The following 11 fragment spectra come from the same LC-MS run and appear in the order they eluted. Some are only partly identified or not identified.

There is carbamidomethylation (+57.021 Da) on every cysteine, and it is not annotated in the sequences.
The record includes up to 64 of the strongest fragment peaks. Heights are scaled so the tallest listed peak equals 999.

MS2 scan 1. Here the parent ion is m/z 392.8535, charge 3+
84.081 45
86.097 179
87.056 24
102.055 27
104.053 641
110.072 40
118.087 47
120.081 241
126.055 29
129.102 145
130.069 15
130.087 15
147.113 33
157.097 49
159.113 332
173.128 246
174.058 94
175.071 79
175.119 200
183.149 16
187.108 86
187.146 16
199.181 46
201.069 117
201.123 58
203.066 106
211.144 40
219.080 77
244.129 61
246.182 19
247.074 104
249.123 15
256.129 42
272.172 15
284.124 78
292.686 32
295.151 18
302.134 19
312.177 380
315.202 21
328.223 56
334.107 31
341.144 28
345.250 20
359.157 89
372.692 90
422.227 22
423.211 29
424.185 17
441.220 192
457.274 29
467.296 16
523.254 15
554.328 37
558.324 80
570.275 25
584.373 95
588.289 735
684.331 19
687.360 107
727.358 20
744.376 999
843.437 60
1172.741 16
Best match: none found

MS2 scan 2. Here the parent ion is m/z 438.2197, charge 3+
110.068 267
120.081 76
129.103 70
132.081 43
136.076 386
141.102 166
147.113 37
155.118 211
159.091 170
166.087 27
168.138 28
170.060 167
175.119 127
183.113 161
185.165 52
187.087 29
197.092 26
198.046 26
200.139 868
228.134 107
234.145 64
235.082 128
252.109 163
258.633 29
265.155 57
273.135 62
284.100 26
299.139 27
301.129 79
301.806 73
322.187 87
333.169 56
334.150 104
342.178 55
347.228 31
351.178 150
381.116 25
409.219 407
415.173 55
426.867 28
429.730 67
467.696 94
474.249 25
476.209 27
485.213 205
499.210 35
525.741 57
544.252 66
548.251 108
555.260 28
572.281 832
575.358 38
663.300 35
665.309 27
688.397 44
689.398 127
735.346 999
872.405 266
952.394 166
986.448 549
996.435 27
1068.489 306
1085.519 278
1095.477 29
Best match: none found

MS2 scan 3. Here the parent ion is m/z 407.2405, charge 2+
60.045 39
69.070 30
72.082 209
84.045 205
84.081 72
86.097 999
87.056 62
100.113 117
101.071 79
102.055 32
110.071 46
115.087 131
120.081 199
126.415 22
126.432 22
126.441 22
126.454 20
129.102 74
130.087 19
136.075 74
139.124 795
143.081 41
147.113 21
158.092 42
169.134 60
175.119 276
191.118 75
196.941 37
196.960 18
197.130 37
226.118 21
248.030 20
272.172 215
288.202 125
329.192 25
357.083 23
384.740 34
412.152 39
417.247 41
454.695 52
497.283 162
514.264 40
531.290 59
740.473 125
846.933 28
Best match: no reliable match

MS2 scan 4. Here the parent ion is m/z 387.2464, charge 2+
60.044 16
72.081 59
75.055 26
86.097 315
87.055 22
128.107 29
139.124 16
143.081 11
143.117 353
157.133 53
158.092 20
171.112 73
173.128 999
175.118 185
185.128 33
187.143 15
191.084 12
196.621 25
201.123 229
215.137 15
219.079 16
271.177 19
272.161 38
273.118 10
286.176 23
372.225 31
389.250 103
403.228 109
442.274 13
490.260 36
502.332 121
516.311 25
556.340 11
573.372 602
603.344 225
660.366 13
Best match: SIAITIR
Confidence in the match: 70%
Peaks accounted for: a2 at 173.128, y5 at 573.372, imm L/I at 86.097, b2 at 201.123, y1 at 175.118, y4 at 502.332, y3 at 389.250, int. IA-CO at 157.133, b3 at 272.161, int. IA at 185.128, y3-NH3 at 372.225, int. AIT at 286.176, y1-NH3 at 158.092, y2-NH3 at 271.177, a1 at 60.044, int. IT-CO at 187.143, int. IT at 215.137, y5-NH3 at 556.340

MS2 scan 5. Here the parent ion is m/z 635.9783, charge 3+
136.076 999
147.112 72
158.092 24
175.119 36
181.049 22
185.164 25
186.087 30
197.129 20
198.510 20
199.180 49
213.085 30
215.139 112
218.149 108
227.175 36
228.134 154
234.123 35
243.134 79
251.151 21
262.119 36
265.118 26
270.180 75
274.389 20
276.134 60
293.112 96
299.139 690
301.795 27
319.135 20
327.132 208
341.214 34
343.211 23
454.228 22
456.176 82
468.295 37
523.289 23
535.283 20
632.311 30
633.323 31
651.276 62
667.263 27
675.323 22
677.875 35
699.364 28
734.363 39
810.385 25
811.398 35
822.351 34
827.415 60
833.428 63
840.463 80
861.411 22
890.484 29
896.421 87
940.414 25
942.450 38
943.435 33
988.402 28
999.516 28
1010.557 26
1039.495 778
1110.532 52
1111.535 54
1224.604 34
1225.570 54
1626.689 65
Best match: no confident match

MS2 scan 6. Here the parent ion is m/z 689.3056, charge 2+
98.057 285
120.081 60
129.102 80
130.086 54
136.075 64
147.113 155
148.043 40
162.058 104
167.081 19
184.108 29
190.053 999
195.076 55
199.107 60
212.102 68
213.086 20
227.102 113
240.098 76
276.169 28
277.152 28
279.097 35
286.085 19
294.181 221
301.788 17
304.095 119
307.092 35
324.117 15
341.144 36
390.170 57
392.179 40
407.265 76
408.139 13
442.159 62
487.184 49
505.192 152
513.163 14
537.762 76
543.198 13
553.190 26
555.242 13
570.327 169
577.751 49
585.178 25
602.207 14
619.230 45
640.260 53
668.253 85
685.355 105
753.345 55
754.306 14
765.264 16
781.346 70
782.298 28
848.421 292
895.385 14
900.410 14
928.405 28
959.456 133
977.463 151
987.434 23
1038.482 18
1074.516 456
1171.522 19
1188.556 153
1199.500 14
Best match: no confident match

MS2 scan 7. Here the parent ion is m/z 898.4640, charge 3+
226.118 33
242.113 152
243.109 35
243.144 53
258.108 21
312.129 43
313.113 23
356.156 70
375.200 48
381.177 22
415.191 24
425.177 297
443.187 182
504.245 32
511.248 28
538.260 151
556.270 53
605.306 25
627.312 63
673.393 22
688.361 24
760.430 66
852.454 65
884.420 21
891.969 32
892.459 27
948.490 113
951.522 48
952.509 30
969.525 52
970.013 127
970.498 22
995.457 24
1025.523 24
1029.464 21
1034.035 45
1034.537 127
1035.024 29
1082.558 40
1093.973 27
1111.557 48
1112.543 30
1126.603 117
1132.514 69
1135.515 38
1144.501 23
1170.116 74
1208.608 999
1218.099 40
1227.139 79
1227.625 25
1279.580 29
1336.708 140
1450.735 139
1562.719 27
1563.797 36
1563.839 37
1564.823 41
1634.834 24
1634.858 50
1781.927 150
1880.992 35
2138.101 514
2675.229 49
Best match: no reliable match

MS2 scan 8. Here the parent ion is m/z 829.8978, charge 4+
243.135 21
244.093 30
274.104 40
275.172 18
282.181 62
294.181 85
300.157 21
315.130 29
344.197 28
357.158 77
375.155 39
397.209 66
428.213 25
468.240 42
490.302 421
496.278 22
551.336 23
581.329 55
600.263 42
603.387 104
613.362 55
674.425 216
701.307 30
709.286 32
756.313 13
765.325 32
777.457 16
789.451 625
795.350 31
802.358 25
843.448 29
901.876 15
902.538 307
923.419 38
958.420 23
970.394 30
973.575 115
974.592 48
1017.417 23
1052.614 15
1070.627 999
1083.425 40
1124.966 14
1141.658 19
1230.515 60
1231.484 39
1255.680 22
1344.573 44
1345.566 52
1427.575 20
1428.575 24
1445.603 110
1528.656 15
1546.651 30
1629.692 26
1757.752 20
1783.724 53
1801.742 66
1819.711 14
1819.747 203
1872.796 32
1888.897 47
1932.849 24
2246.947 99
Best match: no reliable match

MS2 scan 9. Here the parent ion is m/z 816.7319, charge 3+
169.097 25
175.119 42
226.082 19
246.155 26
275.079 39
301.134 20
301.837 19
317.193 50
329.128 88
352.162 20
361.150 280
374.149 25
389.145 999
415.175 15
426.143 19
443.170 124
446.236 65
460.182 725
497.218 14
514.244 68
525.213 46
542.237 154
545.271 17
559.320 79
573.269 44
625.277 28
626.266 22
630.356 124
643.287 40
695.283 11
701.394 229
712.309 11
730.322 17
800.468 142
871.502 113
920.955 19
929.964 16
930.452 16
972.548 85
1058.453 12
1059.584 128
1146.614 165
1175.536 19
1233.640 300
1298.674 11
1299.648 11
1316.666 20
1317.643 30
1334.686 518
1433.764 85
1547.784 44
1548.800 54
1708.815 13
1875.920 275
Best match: unassigned

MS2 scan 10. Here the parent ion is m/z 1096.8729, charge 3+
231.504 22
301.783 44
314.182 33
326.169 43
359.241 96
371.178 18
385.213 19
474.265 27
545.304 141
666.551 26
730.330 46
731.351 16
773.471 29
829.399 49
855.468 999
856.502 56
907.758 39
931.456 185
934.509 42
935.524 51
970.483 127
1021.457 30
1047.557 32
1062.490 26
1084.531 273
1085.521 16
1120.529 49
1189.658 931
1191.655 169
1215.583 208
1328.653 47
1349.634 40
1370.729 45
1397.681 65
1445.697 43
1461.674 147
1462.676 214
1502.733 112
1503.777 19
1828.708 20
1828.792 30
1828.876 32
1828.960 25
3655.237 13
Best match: no reliable match
A peptide near this m/z would explain some peaks: LRDM[Oxidation]ANQFQGGGGLPDISSLMNDPNVADLAR, charge 3, m/z 1096.86; its peaks: y3 at 359.241, y4 at 474.265, y5 at 545.304, y8 at 855.468, y10 at 1084.531, y11 at 1215.583, y14 at 1502.733

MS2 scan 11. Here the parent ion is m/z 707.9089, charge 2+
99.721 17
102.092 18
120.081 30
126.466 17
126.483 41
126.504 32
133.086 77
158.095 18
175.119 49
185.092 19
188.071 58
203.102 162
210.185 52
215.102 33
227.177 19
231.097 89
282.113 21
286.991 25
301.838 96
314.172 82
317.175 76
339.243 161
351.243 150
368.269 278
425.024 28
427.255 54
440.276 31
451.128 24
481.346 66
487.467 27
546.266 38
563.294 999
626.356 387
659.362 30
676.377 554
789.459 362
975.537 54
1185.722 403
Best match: unknown

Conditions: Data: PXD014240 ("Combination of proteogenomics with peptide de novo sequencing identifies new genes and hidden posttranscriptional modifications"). Organism: Sordaria macrospora. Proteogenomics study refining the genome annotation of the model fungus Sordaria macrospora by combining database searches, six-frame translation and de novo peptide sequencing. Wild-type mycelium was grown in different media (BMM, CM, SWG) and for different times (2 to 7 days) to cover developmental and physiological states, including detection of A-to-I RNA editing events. Sample conditions: strain: R19027 (wild type); genotype: wild type; genome: PRJNA391581; material: mycelium; time: 7 days; medium: BMM liquid medium; method: trypsin digestion, pH 8. Proteins were digested with trypsin.